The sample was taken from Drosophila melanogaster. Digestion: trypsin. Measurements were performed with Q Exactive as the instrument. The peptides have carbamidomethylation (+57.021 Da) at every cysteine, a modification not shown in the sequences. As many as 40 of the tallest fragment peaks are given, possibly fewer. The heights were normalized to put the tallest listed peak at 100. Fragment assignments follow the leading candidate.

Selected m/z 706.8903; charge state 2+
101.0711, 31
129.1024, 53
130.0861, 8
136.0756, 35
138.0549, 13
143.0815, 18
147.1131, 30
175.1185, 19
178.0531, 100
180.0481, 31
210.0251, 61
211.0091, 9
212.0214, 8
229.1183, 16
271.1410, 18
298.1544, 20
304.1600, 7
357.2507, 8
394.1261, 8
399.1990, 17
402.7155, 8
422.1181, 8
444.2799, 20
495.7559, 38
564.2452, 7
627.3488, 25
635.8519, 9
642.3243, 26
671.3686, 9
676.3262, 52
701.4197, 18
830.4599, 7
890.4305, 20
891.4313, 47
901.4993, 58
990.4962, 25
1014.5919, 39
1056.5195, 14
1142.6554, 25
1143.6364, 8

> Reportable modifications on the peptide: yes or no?
None.

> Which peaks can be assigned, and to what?
y1 +K at 147.1131, y3 +PI at 357.2507, y4 +S at 444.2799, y6 +KE at 701.4197, y7 +E at 830.4599, y8 +A at 901.4993, y9 +L at 1014.5919, y10 +Q at 1142.6554, y11^2 +Q at 635.8519, y12^2 +A at 671.3686, b2 +AA at 143.0815, b3 +Q at 271.1410, b4 +Q at 399.1990, b10 at 1056.5195, y1-18 at 129.1024, y1-17 at 130.0861, y11-17^2 at 627.3488, immonium Q at 101.0711

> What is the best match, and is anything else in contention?
AAQQLAEKESPIK
Conf.: confident, 99%

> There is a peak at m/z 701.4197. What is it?
The m/z 701.4197 peak is y6, meaning the last 6 residues (KESPIK), charge 1+.

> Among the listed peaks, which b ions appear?
b2, b3, b4 and b10.

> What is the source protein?
Protein disulfide-isomerase (Pdi, P54399), residues 69 to 81.

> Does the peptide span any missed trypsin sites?
1; cleavage was missed after K8.